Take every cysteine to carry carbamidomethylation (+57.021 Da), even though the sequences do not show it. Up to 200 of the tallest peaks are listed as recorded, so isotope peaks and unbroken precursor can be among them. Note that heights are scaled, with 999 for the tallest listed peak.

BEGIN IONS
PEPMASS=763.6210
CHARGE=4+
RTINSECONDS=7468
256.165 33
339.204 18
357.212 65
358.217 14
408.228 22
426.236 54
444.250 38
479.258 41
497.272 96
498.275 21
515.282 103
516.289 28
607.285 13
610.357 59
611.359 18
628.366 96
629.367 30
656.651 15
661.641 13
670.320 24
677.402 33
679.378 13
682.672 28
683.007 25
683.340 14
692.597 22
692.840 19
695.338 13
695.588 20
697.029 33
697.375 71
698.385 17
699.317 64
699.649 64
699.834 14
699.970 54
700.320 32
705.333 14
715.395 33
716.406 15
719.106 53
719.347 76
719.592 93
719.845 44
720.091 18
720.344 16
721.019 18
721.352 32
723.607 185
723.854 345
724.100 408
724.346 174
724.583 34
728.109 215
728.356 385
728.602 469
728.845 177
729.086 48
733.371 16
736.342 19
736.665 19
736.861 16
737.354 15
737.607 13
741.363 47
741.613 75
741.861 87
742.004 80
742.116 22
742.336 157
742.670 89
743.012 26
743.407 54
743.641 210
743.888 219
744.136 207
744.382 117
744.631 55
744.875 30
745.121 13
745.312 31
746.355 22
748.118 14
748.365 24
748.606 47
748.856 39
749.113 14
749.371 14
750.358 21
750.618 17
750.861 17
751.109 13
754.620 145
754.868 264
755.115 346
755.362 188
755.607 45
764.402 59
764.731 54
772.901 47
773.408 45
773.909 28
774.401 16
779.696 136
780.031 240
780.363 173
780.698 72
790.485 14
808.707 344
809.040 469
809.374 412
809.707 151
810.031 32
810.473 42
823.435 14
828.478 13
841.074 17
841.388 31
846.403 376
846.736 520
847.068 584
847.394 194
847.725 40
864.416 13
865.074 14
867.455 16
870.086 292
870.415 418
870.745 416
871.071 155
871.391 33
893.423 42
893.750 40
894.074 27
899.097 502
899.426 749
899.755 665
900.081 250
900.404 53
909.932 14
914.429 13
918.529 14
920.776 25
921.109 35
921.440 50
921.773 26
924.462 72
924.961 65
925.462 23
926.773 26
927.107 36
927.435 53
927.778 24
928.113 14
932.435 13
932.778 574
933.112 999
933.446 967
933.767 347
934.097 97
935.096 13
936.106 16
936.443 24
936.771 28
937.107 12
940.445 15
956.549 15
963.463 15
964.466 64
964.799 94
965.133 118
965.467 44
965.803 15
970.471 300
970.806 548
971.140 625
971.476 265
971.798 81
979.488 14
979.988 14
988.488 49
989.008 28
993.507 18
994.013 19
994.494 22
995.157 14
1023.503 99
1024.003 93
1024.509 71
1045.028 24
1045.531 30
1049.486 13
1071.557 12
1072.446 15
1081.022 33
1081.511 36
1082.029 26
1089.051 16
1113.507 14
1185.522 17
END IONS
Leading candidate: AALTSALSIQNYHLECTETQAWMREK, probability 90%
Elemental formula: C131H207N37O43S2 | Monoisotopic mass: 3050.4590 Da | Error: -1.3 ppm | Intensity explained: 63% | Species: Mus musculus | Observed mass: 3050.455 Da | Order taken from the database: N11-Y12, L14-K26
Fragment matches: 256.165 b(3), 339.204 b(4)-H2O, 357.212 b(4), 358.217 b(4) M+1, 426.236 b(5)-H2O, 444.250 b(5), 497.272 b(6)-H2O, 498.275 b(6)-H2O M+1, 515.282 b(6), 516.289 b(6) M+1, 610.357 b(7)-H2O, 611.359 b(7)-H2O M+1, 628.366 b(7), 629.367 b(7) M+1, 699.317 y(16)^3, 699.649 y(16)^3 M+1, 699.834 y(23)^4, 715.395 b(8), 728.109 y(24)^4, 728.356 y(24)^4 M+1, 728.602 y(24)^4 M+2, 742.004 y(17)^3, 742.336 y(17)^3 M+1, 742.670 y(17)^3 M+2, 779.696 y(18)^3, 780.031 y(18)^3 M+1, 780.363 y(18)^3 M+2, 780.698 y(18)^3 M+3, 808.707 y(19)^3, 809.040 y(19)^3 M+1, 809.374 y(19)^3 M+2, 809.707 y(19)^3 M+3, 810.473 b(9)-H2O, 828.478 b(9), 841.388 y(13)^2, 846.403 y(20)^3, 846.736 y(20)^3 M+1, 847.068 y(20)^3 M+2, 870.086 y(21)^3, 870.415 y(21)^3 M+1, 870.745 y(21)^3 M+2, 899.097 y(22)^3, 899.426 y(22)^3 M+1, 899.755 y(22)^3 M+2, 900.081 y(22)^3 M+3, 909.932 y(14)^2, 932.778 y(23)^3, 933.112 y(23)^3 M+1, 933.446 y(23)^3 M+2, 956.549 b(10), 970.471 y(24)^3, 970.806 y(24)^3 M+1, 971.140 y(24)^3 M+2, 971.476 y(24)^3 M+3

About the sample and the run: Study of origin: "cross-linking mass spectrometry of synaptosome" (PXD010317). Sample: Mus musculus. Sample details: run type: fraction series; strain: C57BL/6; material: hippocampus; extract: synaptosome fraction; treatment: DSSO cross-linking; fraction: SCX fraction 17. Peptides were produced with trypsin as the protease. The instrument in this experiment was LTQ Orbitrap Elite; ions were fragmented by CID.